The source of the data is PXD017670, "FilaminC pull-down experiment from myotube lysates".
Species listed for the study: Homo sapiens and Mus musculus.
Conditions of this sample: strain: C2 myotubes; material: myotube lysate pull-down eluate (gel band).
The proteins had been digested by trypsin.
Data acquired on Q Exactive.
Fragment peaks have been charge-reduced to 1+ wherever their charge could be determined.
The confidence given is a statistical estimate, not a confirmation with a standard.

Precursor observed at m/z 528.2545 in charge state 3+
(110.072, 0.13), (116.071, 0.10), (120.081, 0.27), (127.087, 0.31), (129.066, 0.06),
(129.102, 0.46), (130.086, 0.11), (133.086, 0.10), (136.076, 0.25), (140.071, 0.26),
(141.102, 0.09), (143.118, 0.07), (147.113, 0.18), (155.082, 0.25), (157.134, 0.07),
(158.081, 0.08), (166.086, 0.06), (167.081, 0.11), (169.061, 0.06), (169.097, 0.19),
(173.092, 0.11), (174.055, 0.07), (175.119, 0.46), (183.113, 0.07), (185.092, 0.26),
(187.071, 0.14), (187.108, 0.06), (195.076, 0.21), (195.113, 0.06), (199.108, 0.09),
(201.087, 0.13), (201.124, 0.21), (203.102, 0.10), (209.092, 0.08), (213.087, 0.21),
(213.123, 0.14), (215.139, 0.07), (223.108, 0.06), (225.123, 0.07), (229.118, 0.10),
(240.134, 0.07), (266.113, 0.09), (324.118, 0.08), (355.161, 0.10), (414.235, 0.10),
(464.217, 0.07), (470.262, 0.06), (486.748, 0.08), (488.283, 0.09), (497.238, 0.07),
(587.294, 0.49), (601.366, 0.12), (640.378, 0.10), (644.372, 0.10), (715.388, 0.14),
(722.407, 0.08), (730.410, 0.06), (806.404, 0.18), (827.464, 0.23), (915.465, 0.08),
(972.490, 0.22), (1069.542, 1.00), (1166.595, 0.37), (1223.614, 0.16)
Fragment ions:
| m/z | ion |
|---|---|
| 175.119 | y1 |
| 203.102 | a2 |
| 213.087 | b2-H2O |
| 355.161 | internal-PGAE |
| 486.748 | y8²⁺ |
| 587.294 | y4 |
| 715.388 | y5 |
| 915.465 | y7 |
| 972.490 | y8 |
| 1069.542 | y9 |
| 1166.595 | y10 |
| 1223.614 | y11 |
Hits:
1. ETEGPPGAEKPWER 0.99
Intensity explained: 34%; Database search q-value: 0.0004; Protein match: Uncharacterized protein C4orf54 homolog (E0CYV9); Order not shown by the fragments: E1-E3, A8-E9, P11-E13